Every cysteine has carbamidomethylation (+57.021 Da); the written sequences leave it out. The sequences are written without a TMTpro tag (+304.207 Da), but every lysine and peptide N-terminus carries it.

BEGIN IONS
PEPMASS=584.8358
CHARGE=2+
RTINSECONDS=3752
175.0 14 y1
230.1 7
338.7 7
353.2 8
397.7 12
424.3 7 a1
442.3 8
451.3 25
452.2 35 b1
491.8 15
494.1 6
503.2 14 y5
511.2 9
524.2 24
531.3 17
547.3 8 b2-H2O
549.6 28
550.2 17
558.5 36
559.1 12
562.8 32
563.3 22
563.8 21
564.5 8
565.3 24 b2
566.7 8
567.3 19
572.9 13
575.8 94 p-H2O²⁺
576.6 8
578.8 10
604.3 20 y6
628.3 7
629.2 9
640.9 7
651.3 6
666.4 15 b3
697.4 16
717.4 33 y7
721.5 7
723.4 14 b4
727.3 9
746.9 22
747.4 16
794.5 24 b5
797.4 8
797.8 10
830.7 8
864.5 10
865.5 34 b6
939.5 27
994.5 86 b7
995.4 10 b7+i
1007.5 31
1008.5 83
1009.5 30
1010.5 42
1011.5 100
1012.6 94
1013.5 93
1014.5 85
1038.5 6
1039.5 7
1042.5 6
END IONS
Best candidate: FLTGAAER (confidence 99%)
PTMs: only the fixed ones
Calculated monoisotopic mass: 1167.6573 Da
Error: -0.2 ppm
Intensity explained: 28%
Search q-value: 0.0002
From protein: Transcriptional regulator, MarR family (KY5_1990, A0A291Q638)
Precursor neutral mass: 1167.657 Da

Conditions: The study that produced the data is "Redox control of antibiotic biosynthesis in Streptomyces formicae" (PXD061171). Sample: Streptomyces formicae. Conditions of this sample: material: whole-cell biomass; medium: SFM agar; time: 5 days growth. enzyme=trypsin. The peptide ions were fragmented by CID; the mass spectrometer was Orbitrap Eclipse. The fragment scans are low resolution (about ±0.5 m/z).